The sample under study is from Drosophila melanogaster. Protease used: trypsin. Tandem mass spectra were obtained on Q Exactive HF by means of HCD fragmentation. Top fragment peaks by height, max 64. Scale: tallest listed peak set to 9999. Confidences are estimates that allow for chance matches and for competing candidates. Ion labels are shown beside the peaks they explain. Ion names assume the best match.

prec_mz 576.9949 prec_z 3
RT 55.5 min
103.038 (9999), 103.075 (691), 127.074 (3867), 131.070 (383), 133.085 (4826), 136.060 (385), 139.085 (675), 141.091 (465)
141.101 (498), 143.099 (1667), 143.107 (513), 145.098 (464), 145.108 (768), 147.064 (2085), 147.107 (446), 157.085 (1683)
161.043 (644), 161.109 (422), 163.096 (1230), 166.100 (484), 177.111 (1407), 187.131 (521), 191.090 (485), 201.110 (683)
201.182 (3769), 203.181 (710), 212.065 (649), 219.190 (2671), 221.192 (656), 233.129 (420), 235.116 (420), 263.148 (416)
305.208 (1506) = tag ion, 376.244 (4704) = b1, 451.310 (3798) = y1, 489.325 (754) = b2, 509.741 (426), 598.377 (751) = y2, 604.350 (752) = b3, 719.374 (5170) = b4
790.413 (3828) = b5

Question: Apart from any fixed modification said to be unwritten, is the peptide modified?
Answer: Affirmative: an iTRAQ 8-plex tag on the N-terminus and an iTRAQ 8-plex tag on K10.

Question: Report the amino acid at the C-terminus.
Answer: Lysine, K.

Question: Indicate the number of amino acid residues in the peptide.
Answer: Length: 10 residues.

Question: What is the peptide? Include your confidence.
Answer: [+304.2054]-ALDDAINNFK[+304.2054]
Confidence: 99%

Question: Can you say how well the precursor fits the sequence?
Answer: Theory gives m/z 576.9962; the error is then -2.2 ppm.

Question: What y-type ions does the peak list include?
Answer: y1 and y2.

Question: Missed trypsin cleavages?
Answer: None present.